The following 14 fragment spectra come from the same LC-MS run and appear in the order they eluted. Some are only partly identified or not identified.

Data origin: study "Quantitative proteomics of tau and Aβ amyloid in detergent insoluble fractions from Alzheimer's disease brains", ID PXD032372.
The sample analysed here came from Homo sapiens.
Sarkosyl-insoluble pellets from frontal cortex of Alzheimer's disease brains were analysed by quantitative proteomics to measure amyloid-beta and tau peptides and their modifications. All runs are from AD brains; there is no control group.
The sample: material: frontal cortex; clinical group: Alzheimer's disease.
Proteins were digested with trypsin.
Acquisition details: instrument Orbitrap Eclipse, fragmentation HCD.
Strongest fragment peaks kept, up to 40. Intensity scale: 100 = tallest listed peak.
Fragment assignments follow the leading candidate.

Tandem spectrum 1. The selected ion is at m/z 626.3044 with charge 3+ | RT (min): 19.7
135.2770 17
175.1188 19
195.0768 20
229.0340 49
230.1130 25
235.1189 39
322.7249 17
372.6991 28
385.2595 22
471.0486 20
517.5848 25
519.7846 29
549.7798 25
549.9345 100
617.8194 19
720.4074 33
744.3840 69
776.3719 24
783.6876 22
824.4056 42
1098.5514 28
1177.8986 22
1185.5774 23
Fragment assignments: 744.3840: y6 | 372.6991: y6++ | 1098.5514: y9 | 549.7798: y9++ | 1185.5774: y10 | 517.5848: y13+++ | 824.4056: y14++ | 230.1130: b2
Candidate peptides:
1. TQPHEVSPEQPKDQEK (0.90)
Backbone bonds with an ion: 5 of 15

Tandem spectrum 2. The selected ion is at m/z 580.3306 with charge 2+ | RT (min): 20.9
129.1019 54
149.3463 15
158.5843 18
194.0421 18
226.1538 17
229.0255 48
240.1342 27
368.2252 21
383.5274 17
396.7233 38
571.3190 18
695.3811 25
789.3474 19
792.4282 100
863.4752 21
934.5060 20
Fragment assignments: 695.3811: y7 | 792.4282: y8 | 396.7233: y8++ | 863.4752: y9 | 934.5060: y10 | 226.1538: b2 | 368.2252: b4 | 571.3190: prec-H2O++ | 240.1342: internal PAA
Candidate peptides:
1. KPAAPPPSPAAR (0.90)
Backbone bonds with an ion: 4 of 11

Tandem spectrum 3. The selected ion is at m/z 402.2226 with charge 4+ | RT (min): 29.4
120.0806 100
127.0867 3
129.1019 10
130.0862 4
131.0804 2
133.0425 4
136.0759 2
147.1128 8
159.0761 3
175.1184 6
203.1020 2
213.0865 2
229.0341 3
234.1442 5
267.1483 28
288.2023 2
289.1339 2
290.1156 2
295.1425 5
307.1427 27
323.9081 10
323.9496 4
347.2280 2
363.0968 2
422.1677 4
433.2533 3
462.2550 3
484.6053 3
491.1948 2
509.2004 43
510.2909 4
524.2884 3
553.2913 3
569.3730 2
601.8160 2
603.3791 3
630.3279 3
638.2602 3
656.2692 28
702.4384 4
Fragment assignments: 147.1128: y1 | 234.1442: y2 | 347.2280: y3 | 462.2550: y4 | 484.6053: y13+++ | 524.2884: b10++ | 630.3279: b12++ | 129.1019: y1-H2O | 130.0862: y1-NH3 | 127.0867: a2
Candidate peptides:
1. GPTRPPRPSTPDLSK (0.90)
Backbone bonds with an ion: 6 of 14

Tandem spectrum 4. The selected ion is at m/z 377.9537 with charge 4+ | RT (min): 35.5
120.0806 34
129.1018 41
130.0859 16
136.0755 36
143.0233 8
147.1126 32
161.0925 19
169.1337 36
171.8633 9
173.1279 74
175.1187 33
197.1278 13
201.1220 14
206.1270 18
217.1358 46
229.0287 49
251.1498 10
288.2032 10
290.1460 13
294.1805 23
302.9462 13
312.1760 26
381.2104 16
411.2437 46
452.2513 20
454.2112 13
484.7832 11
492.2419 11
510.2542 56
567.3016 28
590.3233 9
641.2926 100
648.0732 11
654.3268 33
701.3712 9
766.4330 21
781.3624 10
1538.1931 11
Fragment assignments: 175.1187: y1 | 312.1760: y2 | 411.2437: y3 | 206.1270: y3++ | 766.4330: y7 | 452.2513: y8++ | 590.3233: y10++ | 201.1220: b2 | 173.1279: a2 | 136.0755: Y immonium
Candidate peptides:
1. TVEYLHAQGVVHR (0.99)
Backbone bonds with an ion: 7 of 12

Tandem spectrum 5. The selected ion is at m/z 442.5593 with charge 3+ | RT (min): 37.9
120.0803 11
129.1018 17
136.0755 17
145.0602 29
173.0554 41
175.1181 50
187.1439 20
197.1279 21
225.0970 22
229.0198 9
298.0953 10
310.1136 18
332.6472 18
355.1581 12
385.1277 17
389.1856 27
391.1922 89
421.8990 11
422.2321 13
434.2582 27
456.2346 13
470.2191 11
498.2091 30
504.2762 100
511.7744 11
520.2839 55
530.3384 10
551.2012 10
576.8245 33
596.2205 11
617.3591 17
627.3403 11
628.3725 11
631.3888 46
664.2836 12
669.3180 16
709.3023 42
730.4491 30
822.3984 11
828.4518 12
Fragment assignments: 175.1181: y1 | 391.1922: y3 | 504.2762: y4 | 617.3591: y5 | 828.4518: y7 | 498.2091: b4 | 709.3023: b6 | 355.1581: b6++ | 822.3984: b7 | 470.2191: a4 | 385.1277: internal SHC[+57.0215]
Candidate peptides:
1. ISHC[+57.0215]PNILTDR (0.99)
Backbone bonds with an ion: 5 of 10

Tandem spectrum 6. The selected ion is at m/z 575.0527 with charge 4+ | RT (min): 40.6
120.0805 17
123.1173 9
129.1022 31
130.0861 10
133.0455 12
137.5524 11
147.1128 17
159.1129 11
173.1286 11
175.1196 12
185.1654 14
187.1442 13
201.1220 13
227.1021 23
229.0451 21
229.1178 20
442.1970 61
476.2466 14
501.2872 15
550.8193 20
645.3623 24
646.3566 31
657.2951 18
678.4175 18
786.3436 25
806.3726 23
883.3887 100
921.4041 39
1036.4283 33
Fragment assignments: 175.1196: y1 | 657.2951: y5 | 786.3436: y6 | 883.3887: y7 | 442.1970: y7++ | 678.4175: b6 | 501.2872: b9++ | 550.8193: b10++ | 185.1654: a2 | 173.1286: internal LS-CO | 201.1220: internal LS | 227.1021: internal PE
Candidate peptides:
1. VLSHKIPEPVQSVPEEESHR (0.90)
Backbone bonds with an ion: 7 of 19

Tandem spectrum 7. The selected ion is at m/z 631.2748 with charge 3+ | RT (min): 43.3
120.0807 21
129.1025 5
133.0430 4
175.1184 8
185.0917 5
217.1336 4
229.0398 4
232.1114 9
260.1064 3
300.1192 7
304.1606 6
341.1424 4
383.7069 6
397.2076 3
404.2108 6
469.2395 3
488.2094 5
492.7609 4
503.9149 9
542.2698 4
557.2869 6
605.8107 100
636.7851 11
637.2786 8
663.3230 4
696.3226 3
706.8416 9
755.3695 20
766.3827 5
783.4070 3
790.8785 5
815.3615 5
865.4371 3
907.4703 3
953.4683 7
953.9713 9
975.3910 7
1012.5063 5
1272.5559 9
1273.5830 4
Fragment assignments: 175.1184: y1 | 304.1606: y2 | 542.2698: y4 | 815.3615: y7 | 975.3910: y8 | 1272.5559: y11 | 636.7851: y11++ | 260.1064: b2 | 133.0430: a1 | 232.1114: a2
Candidate peptides:
1. C[+57.0215]VM[+15.9949]NVPSLC[+57.0215]GTDHTER (0.90)
Backbone bonds with an ion: 7 of 15

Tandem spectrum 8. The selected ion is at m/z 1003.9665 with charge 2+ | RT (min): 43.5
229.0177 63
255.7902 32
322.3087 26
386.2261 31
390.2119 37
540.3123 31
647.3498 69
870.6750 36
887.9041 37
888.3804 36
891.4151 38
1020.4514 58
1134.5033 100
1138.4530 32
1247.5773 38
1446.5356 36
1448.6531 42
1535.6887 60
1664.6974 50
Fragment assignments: 390.2119: y3 | 647.3498: y6 | 891.4151: y8 | 1020.4514: y9 | 1134.5033: y10 | 1247.5773: y11 | 1448.6531: y13 | 1535.6887: y14 | 887.9041: y16-H2O++ | 888.3804: y16-NH3++
Candidate peptides:
1. TIQESSNLNEEDTGVTNR (0.90)
Backbone bonds with an ion: 8 of 17

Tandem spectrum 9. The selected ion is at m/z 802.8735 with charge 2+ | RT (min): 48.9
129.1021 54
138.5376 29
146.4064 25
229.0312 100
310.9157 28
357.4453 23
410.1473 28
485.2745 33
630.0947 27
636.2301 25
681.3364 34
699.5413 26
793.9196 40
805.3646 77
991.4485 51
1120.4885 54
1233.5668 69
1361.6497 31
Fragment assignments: 805.3646: y7 | 991.4485: y8 | 1120.4885: y9 | 1233.5668: y10 | 1361.6497: y11 | 681.3364: y11++ | 485.2745: b4 | 129.1021: y1-H2O
Candidate peptides:
1. NEKLEWAVDDEEK (0.90)
Backbone bonds with an ion: 5 of 12

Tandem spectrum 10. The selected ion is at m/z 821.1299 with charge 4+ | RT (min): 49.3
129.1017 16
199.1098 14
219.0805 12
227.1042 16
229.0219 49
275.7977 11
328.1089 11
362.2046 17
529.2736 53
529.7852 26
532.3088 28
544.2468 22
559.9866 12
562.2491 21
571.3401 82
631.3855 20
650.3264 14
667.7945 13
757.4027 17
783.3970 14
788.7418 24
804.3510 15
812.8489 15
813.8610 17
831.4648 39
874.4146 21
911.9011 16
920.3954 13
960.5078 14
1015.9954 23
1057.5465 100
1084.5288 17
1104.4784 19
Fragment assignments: 362.2046: y3 | 532.3088: y5 | 631.3855: y6 | 831.4648: y8 | 960.5078: y9 | 1057.5465: y10 | 529.2736: y10++ | 129.1017: y1-H2O | 667.7945: b12-NH3++ | 804.3510: b14-H2O++ | 1104.4784: b19-NH3++
Candidate peptides:
1. QEENHGKLDVNSNC[+57.0215]VNEEQPEAEVGISQK (0.60)

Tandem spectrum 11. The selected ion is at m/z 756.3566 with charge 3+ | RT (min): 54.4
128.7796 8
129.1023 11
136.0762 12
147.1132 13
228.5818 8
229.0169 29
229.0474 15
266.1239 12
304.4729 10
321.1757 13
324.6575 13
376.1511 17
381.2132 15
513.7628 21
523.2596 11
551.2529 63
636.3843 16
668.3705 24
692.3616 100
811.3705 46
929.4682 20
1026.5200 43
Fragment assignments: 147.1132: y1 | 321.1757: y3 | 668.3705: y6 | 929.4682: y9 | 1026.5200: y10 | 513.7628: y10++ | 266.1239: b2 | 551.2529: b5 | 324.6575: b6++ | 811.3705: b7 | 129.1023: y1-H2O | 523.2596: a5 | 136.0762: Y immonium
Candidate peptides:
1. HQDGLPYIDDSPSSSPHLSSK (0.90)
Backbone bonds with an ion: 9 of 20

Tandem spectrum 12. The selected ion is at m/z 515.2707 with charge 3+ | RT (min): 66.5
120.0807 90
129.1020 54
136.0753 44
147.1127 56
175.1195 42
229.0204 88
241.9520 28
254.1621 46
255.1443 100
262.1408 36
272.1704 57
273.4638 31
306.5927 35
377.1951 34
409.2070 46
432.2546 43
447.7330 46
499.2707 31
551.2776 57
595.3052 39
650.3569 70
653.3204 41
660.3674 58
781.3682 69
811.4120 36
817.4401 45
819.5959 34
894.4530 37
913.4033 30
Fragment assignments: 147.1127: y1 | 262.1408: y2 | 409.2070: y3 | 551.2776: y5 | 650.3569: y6 | 254.1621: b2 | 653.3204: b5 | 781.3682: b6 | 894.4530: b7 | 447.7330: b7++ | 129.1020: y1-H2O | 120.0807: F immonium
Candidate peptides:
1. RPHFDQLVAAFDK (0.99)
Backbone bonds with an ion: 8 of 12

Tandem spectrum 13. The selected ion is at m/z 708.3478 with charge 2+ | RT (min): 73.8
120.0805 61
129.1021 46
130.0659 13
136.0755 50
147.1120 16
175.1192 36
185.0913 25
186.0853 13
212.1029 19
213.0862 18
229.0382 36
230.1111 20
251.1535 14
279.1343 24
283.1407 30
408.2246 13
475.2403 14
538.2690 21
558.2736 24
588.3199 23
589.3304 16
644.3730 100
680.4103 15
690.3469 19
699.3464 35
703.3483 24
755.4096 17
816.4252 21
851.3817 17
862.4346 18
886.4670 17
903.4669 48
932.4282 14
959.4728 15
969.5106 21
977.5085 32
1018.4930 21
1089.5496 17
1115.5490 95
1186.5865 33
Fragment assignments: 175.1192: y1 | 475.2403: y3 | 588.3199: y4 | 703.3483: y5 | 816.4252: y6 | 903.4669: y7 | 1018.4930: y8 | 1115.5490: y9 | 558.2736: y9++ | 1186.5865: y10 | 230.1111: b2 | 212.1029: b2-H2O | 213.0862: b2-NH3 | 283.1407: b3-H2O | 699.3464: prec-H2O++
Candidate peptides:
1. QTAPDSLDLWNR (0.99)
Backbone bonds with an ion: 9 of 11

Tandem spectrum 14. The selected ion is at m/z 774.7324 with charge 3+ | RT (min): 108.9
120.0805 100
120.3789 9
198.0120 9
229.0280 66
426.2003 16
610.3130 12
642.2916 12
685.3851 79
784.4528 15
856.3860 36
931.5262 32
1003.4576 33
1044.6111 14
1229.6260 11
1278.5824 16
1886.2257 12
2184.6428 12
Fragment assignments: 685.3851: y6 | 784.4528: y7 | 931.5262: y8 | 1044.6111: y9 | 642.2916: b7 | 856.3860: b9 | 1003.4576: b10 | 1278.5824: b12 | 426.2003: internal VPDN | 120.0805: F immonium
Candidate peptides:
1. MPPSASAVDFFQLFVPDNVLK (0.90)
Backbone bonds with an ion: 7 of 20